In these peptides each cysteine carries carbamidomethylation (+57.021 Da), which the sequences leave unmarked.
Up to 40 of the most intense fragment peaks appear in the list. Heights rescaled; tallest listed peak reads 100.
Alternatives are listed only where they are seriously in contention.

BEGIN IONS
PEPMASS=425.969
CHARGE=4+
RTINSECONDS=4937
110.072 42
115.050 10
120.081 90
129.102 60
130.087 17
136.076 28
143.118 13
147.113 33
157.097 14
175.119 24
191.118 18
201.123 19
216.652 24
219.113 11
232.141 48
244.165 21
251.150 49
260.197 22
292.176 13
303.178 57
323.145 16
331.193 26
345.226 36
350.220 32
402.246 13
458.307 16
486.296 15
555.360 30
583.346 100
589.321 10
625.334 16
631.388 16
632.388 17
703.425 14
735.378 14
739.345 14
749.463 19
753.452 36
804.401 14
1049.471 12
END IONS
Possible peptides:
1. LHVYSSAAHFADVAGR (0.90)
PTMs: none
Molecular formula: C76H113N23O22
Calculated monoisotopic mass: 1699.8431 Da
Share of listed intensity explained: 37%
From protein: Ryanodine receptor 2 (RYR2, Q92736)
Species: Homo sapiens
Stretches of unproven order: L1-H2, Y4-H9, F10-D12
Marked peaks:
120.081 → Imm-F
303.178 → y3
251.150 → b2
232.141 → y2
110.072 → Imm-H
350.220 → b3
136.076 → Imm-Y
175.119 → y1
735.378 → y7
402.246 → y4
Likely interfering peptide: GGDGIKPPPIIGR [z=3] - b2 115.050, y3 345.226, y4 458.307, y5 555.360, b7 625.334, y7 749.463

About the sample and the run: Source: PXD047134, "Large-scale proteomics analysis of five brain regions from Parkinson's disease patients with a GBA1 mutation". Organism of origin: Homo sapiens. The sample: material: brain tissue; clinical group: idiopathic Parkinson's disease. The proteins underwent trypsin digestion. Spectra from Q Exactive HF, fragmentation method HCD.